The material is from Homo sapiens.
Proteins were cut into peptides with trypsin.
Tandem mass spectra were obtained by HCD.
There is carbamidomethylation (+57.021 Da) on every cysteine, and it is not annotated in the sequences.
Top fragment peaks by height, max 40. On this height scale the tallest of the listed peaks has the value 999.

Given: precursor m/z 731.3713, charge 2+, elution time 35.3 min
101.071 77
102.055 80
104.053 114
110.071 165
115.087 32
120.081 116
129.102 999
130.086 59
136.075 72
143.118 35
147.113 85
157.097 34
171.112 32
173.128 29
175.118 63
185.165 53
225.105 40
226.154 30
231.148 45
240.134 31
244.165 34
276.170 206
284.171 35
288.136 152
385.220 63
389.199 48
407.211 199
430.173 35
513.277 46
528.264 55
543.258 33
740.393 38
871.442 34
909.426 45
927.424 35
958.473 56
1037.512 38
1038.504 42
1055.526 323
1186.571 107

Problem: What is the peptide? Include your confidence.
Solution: FKMPSMNIQTHK, 99%

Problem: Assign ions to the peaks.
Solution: 101.071 -> Imm-Q, 104.053 -> Imm-M, 110.071 -> Imm-H, 120.081 -> Imm-F, 129.102 -> y1-H2O, 130.086 -> y1-NH3, 147.113 -> y1, 276.170 -> b2, 284.171 -> y2, 385.220 -> y3, 389.199 -> b3-H2O, 407.211 -> b3, 430.173 -> int(PSMN), 513.277 -> y4, 528.264 -> y9^2, 543.258 -> int(PSMNI), 740.393 -> y6, 871.442 -> y7, 958.473 -> y8, 1037.512 -> y9-H2O, 1038.504 -> y9-NH3, 1055.526 -> y9, 1186.571 -> y10